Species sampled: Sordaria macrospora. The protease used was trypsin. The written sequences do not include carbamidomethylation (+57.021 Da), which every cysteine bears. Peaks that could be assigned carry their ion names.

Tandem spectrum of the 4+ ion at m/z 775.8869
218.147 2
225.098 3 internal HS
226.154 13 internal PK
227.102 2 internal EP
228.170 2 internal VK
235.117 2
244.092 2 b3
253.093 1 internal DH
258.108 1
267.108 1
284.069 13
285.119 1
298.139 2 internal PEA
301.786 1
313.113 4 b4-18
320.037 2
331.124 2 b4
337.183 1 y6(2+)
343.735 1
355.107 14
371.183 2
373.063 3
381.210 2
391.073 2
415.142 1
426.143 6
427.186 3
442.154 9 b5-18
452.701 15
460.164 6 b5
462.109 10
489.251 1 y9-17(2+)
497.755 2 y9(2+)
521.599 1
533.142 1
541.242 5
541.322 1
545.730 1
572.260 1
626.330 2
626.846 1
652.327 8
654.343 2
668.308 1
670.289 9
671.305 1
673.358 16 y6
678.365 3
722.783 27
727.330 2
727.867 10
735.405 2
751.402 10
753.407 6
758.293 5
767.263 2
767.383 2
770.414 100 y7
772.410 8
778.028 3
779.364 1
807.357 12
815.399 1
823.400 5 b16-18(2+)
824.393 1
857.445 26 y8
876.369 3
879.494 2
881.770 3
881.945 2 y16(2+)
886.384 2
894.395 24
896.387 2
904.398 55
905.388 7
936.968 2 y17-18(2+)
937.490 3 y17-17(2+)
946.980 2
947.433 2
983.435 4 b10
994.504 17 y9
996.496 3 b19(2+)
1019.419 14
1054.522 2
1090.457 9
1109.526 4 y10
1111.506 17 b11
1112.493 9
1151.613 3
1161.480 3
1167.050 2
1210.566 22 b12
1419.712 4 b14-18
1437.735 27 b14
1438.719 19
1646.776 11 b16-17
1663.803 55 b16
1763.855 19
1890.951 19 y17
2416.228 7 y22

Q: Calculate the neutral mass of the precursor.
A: That works out to 3099.518 Da: (m/z − 1.00728) × 4.

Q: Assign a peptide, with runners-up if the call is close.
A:
1. ADGSEPKPSNQVKVPEAEKDHSPPTVNSR	firm, 99%

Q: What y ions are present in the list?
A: y6, y7, y8, y9, y10, y16, y17 and y22.